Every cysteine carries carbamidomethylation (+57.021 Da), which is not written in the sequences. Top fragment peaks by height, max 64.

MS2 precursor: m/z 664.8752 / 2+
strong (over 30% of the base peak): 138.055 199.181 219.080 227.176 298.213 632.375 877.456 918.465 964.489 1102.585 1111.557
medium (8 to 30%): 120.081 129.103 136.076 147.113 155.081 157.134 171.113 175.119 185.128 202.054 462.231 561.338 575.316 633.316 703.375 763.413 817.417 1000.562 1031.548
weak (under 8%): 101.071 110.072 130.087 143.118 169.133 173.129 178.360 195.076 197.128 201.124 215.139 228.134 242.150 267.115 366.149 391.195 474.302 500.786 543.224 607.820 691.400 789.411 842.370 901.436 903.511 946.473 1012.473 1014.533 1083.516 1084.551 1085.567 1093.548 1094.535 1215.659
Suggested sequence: LLALTNQLATDR (90%)
Modifications: none; Molecular formula: C57H101N17O19; Calculated monoisotopic mass: 1327.7460 Da; Explained intensity: 37%; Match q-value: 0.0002
Ions assigned: 175.119 [y1] | 391.195 [y3] | 462.231 [y4] | 575.316 [y5] | 703.375 [y6] | 817.417 [y7] | 918.465 [y8] | 1031.548 [y9] | 1102.585 [y10] | 227.176 [b2] | 298.213 [b3] | 901.436 [y8-NH3] | 1085.567 [y10-NH3] | 199.181 [a2] | 101.071 [Imm-Q]

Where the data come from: The sample material stems from Vibrio cholerae O1 biovar El Tor str. N16961. Experimental condition: strain: N16961; material: membrane fraction; fraction: gel band 10. The digestion used trypsin. MS used: Orbitrap Fusion Lumos.